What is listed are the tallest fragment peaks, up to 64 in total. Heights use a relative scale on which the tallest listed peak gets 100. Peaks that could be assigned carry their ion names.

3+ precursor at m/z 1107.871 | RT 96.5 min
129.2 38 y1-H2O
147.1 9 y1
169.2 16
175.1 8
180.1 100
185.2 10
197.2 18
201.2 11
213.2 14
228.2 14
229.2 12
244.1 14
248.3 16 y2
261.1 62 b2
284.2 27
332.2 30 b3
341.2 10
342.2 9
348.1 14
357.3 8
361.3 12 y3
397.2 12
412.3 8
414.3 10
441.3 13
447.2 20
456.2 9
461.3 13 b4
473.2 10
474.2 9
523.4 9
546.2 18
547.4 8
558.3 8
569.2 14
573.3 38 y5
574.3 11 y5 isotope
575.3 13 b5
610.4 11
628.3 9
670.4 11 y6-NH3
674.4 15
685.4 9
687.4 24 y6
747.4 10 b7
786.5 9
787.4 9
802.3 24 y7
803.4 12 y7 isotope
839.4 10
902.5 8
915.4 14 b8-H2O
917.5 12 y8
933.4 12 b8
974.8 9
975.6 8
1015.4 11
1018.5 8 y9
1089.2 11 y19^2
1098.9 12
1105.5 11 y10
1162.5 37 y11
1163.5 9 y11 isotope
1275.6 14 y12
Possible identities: {"LM(+15.99)AENGN(+0.98)WLVEVKPWYVIGSTDDNPDITK": 0.60, "LM(+15.99)AEN(+0.98)GNWLVEVKPWYVIGSTDDNPDITK": 0.40}
Localization is not certain.

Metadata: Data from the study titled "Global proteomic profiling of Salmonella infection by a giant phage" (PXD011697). This one is from Salmonella phage SPN3US. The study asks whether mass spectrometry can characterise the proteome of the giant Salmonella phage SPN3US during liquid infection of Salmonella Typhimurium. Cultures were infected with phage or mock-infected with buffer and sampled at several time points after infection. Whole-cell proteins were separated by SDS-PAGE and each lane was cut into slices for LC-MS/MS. Recorded for this sample: material: cells; medium: M9CA medium with glucose. Digestion protease: trypsin. Source instrument: Orbitrap Fusion Lumos. Expect fragment mass errors of up to 0.5 m/z.